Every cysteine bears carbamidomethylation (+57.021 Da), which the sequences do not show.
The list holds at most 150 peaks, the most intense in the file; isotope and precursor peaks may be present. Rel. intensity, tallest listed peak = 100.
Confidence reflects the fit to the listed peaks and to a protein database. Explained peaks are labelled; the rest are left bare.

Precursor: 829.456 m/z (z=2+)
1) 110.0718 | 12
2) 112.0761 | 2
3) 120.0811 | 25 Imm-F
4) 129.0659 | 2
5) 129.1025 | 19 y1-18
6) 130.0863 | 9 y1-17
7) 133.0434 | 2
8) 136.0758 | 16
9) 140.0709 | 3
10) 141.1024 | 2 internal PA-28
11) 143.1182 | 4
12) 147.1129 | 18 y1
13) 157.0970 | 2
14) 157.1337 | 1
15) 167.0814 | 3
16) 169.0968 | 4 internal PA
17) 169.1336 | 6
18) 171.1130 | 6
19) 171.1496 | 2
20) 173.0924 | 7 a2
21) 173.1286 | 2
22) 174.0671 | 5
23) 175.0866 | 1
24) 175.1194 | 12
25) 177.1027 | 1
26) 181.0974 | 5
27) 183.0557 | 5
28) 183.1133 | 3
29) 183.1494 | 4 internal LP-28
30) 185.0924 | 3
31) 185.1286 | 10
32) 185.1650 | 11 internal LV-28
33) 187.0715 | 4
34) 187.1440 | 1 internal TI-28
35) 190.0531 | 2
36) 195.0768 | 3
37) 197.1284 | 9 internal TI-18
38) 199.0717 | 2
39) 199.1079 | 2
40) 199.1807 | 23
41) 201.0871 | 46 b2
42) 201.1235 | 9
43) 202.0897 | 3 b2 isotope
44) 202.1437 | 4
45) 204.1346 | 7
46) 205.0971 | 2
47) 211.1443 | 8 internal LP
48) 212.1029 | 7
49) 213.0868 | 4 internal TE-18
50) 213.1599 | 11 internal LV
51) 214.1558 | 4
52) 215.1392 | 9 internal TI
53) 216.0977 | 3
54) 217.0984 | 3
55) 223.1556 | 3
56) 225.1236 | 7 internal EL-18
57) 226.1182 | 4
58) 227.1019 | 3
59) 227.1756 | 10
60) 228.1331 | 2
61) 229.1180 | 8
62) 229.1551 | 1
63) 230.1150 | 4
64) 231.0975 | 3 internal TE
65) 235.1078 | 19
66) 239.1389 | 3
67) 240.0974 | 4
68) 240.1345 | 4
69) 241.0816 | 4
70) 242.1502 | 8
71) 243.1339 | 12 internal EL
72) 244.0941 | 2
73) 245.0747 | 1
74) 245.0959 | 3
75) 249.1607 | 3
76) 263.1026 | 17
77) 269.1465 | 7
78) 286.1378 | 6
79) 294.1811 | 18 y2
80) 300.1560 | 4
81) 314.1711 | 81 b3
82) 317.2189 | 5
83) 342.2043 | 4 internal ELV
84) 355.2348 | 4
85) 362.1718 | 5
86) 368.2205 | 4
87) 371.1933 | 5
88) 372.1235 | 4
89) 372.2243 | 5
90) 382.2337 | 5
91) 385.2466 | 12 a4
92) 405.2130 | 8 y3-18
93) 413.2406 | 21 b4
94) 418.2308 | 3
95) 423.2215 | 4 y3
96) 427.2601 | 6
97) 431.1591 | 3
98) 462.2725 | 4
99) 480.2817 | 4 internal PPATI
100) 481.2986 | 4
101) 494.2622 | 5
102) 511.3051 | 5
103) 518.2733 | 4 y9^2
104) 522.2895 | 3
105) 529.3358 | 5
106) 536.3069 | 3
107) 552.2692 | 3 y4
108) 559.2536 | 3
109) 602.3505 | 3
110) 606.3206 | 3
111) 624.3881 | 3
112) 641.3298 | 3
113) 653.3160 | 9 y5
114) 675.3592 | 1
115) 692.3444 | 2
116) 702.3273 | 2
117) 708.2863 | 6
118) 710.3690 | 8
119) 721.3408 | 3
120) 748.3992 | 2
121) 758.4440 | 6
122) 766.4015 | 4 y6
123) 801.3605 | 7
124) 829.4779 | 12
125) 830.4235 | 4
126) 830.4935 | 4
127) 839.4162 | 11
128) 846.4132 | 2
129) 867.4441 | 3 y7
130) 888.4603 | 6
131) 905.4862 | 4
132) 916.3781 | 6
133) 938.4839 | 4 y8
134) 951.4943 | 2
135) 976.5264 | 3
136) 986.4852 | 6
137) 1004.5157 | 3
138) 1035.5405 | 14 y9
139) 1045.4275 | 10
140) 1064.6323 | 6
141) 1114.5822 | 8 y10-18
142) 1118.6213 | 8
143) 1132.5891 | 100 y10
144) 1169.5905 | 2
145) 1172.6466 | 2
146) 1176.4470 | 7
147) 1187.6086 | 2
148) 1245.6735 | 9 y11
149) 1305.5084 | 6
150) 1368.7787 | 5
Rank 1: AELVLPPATITEEFK
Confidence: confident
Formula: C77H124N16O24
Calculated mass: 1656.8974 Da
Explained intensity: 49%
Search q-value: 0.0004
Order not fixed by the main ion series: A1-E2

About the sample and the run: The study covers Spodoptera frugiperda and Trichoplusia ni. Digestion was done with trypsin. Fragment peaks have been charge-reduced to 1+ wherever their charge could be determined.